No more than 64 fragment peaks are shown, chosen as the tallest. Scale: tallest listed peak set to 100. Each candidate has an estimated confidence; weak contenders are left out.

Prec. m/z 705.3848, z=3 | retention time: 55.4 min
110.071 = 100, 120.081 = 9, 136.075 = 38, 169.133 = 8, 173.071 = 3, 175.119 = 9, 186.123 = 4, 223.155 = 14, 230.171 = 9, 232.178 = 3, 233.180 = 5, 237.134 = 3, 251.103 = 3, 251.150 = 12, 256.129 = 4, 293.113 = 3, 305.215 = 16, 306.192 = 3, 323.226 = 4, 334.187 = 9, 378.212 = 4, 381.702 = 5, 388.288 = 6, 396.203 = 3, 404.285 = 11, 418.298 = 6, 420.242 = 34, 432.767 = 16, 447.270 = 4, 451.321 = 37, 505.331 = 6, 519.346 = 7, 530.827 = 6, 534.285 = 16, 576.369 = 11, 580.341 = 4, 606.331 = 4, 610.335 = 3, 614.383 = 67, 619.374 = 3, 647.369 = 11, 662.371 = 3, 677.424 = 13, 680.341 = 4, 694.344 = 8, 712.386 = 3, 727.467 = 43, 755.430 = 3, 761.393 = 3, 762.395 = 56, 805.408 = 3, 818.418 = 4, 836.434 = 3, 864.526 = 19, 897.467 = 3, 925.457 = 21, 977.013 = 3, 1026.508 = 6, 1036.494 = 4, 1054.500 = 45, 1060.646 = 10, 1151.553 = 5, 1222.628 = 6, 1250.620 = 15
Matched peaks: 110.071 [imm(H)] | 136.075 [imm(Y)] | 223.155 [internal HL-CO] | 237.134 [internal VH] | 251.150 [internal HL] | 293.113 [internal YE] | 305.215 [whole tag] | 334.187 [internal PVH] | 420.242 [b1] | 432.767 [y4(2+)] | 447.270 [internal PVHL] | 451.321 [y1] | 530.827 [y6(2+)] | 534.285 [b2] | 610.335 [internal PVHLY] | 614.383 [y2] | 619.374 [a3] | 647.369 [b3] | 694.344 [b9(2+)] | 727.467 [y3] | 762.395 [b4] | 864.526 [y4] | 897.467 [a5] | 925.457 [b5] | 1026.508 [a6] | 1036.494 [b6-H2O] | 1054.500 [b6] | 1060.646 [y6] | 1151.553 [b7] | 1222.628 [a8] | 1250.620 [b8]
Sequence: (+304.21)-N(+0.98)NIDYEPVHLYK(+304.21) (confidence 98%)
PTMs: a TMTpro tag on the N-terminus, deamidation on N1 and a TMTpro tag on K12
Formula: C85[13C]14H150N18[15N]4O28
Calculated mass: 2113.1341 Da
Precursor mass error: -0.7 ppm
Share of listed intensity explained: 78%
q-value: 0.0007

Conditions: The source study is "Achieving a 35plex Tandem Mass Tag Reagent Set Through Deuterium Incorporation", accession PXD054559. The material is from Homo sapiens. Experimental condition: material: cells. Digestion was done with trypsin. Ion dissociation was performed by HCD.